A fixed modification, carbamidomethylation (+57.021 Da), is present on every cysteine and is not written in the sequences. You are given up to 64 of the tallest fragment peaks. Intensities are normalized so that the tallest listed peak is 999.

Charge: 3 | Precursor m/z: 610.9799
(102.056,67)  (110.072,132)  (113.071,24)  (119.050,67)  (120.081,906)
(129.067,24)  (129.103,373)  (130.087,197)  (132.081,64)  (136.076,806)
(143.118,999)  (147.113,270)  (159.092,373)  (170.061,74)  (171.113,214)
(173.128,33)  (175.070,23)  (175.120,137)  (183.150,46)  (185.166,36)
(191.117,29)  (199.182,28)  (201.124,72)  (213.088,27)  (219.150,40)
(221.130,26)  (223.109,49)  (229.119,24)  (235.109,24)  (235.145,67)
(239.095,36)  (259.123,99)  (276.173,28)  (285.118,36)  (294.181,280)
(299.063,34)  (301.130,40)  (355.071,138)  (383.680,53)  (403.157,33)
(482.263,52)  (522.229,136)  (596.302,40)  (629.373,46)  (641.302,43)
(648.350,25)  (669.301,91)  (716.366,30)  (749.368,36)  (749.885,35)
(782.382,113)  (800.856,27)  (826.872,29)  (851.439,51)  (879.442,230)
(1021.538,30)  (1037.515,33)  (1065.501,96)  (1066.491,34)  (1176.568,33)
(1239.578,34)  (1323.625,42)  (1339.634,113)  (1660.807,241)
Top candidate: AVYSDRFPLWNSTFK - strong, 95%
Mods: none; Explained intensity: 67%; Bond coverage: 8 of 14; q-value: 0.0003; Protein match: glycerophosphodiester phosphodiesterase (glpQ, A0A0B7GSJ1); Residues: 125-139
Identified fragments:
120.081: F immonium
129.103: y1-H2O
130.087: y1-NH3
136.076: Y immonium
143.118: a2
147.113: y1
159.092: W immonium
171.113: b2
276.173: y2-H2O
294.181: y2
301.130: int(WN)
482.263: y4
522.229: int(YSDR)
596.302: y5
648.350: y10++
749.368: y12++
782.382: y6
1660.807: y13

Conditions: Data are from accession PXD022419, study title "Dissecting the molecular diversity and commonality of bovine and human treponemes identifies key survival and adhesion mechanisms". The protease here was trypsin. Mass spectrometer used: Q Exactive.